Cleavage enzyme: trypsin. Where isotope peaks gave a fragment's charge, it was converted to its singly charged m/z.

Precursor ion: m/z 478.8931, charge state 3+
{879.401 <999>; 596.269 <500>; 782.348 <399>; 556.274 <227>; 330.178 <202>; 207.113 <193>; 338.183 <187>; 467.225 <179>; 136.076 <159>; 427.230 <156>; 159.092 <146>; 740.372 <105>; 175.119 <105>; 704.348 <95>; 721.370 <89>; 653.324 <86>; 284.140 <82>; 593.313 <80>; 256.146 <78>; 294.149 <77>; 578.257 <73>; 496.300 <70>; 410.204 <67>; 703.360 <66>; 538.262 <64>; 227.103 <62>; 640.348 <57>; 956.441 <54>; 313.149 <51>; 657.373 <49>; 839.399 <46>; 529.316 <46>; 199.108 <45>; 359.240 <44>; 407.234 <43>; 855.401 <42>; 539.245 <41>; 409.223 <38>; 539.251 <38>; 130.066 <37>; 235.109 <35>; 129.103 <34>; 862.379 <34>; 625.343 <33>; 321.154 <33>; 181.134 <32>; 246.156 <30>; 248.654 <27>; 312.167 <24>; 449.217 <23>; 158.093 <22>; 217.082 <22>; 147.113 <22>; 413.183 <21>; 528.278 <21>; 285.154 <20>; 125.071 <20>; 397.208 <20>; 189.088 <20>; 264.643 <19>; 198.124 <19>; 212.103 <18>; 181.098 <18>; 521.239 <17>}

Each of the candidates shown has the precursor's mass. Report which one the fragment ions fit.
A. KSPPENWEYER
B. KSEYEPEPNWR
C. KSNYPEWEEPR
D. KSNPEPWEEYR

D
Matched b and y fragment ions: 6 for A, 1 for B, 2 for C and 11 for D.

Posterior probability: 99%
Peak identities:
- 136.076: imm. Y
- 158.093: y1-17
- 159.092: imm. W
- 175.119: y1
- 198.124: b2-18
- 199.108: b2-17
- 212.103: int NP
- 227.103: int PE
- 256.146: int PW-28
- 284.140: int PW
- 312.167: b3-18
- 313.149: b3-17
- 321.154: y2-17
- 330.178: b3
- 338.183: y2
- 409.223: b4-18
- 410.204: b4-17
- 413.183: int EPW
- 427.230: b4
- 449.217: y3-18
- 467.225: y3
- 528.278: a5
- 538.262: b5-18
- 539.245: b5-17
- 556.274: b5
- 578.257: y4-18
- 596.269: y4
- 653.324: b6
- 782.348: y5
- 839.399: b7
- 862.379: y6-17
- 879.401: y6